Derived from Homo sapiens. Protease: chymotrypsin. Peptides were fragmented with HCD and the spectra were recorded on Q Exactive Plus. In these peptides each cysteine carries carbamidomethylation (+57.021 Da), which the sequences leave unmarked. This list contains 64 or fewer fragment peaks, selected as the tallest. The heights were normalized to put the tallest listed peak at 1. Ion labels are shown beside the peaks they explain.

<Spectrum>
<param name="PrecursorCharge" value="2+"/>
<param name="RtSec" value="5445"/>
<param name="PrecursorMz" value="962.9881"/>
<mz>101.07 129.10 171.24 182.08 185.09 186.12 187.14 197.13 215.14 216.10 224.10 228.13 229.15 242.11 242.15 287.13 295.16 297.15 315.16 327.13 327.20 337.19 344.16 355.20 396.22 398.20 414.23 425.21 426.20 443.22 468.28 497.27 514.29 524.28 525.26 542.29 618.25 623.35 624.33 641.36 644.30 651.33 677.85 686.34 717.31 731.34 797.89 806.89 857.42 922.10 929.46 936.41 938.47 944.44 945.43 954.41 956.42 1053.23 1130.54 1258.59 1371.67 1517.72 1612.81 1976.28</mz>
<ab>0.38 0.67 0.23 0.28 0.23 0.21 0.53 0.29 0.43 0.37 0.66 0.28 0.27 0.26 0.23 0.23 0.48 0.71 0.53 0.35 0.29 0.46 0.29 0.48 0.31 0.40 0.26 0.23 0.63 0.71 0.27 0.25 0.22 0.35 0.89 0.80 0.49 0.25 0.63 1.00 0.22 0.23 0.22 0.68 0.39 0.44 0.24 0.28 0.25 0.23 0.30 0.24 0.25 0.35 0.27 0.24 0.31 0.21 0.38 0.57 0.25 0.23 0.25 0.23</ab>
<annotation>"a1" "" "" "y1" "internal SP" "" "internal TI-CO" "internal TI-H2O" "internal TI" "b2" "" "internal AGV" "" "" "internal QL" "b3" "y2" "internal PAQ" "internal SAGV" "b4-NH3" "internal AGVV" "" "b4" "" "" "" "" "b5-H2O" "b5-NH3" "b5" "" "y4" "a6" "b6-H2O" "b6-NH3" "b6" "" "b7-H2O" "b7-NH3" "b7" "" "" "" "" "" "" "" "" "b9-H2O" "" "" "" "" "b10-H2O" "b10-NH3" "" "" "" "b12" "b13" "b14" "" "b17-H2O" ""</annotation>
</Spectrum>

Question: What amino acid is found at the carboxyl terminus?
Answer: Tyrosine, Y.

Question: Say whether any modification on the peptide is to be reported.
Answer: Yes - oxidation on M9.

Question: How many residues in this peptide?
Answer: Residues: 19.

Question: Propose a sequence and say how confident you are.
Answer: QSAGVVVSM(ox)SPAQLGTTIY (prob. 0.99)

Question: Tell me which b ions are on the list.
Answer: b2, b3, b4, b5, b6, b7, b12, b13 and b14.

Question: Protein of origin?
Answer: Succinate--CoA ligase [ADP/GDP-forming] subunit alpha, mitochondrial (SUCLG1, P53597), residues 319 to 337.

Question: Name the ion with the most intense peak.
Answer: m/z 641.36 corresponds to b7, i.e. the first 7 residues (QSAGVVV), charge 1+.

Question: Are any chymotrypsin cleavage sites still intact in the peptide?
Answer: After L14; 1 in total.